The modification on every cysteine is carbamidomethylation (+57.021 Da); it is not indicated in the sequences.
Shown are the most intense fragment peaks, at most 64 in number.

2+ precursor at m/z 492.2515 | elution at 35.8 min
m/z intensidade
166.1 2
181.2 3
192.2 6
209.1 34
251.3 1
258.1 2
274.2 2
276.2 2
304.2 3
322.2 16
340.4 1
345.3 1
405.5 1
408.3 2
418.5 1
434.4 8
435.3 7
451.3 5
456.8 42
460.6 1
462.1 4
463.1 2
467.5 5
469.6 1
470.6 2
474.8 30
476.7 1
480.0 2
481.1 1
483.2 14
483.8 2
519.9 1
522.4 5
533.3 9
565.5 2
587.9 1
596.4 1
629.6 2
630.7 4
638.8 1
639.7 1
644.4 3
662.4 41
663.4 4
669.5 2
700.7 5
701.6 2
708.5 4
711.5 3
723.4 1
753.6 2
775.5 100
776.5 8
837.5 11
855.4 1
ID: AHIEAWEK
How sure: 99%
Modifications: none; Chemical formula: C45H66N12O13; From protein: Uncharacterized protein (NWMN_0347, A0A0H3K6W6); Taxon: Staphylococcus aureus
What each peak is:
  775.5 y6
  456.8 y7(2+)
  662.4 y5
  209.1 b2
  322.2 b3
  483.2 precursor-18(2+)
  837.5 b7
  533.3 y4
  776.5 y6 iso1
  192.2 b2-17
  522.4 b5
  451.3 b4
  708.5 b6
  663.4 y5 iso1
  181.2 a2
  644.4 y5-18
  304.2 b3-18

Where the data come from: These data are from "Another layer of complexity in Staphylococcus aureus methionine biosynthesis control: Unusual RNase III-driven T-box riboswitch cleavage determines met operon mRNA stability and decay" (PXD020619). Sample source (organism): Staphylococcus aureus subsp. aureus str. Newman. The digest was prepared with trypsin. Fragmentation used: CID. The fragment scans are low resolution (about ±0.5 m/z).